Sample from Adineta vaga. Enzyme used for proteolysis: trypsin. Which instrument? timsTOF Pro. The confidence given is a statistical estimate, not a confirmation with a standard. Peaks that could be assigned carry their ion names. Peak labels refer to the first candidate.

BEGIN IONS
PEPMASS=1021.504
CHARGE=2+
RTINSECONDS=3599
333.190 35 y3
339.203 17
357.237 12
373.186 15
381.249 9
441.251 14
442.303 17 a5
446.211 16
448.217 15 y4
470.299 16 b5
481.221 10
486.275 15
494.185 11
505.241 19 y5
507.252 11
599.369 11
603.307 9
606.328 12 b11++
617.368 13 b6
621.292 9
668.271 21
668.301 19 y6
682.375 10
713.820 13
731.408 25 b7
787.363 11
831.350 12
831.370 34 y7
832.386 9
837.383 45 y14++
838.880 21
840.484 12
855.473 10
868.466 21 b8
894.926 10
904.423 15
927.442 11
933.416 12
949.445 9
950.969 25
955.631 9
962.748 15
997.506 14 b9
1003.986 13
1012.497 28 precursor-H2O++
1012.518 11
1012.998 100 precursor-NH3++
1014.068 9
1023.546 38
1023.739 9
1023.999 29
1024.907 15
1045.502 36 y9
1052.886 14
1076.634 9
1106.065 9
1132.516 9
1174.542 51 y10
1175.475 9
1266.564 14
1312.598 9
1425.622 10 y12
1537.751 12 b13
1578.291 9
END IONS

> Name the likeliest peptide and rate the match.
AALLTFNHEITYYGDGTR, 0.90; alternatively AALLTFNHELTYYGDGTR, 0.10
The I/L forms fit the peaks equally well.

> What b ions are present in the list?
b5, b6, b7, b8, b9, b11 and b13.

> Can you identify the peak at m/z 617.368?
Assignment for m/z 617.368: b6, i.e. the first 6 residues (AALLTF), charge 1+.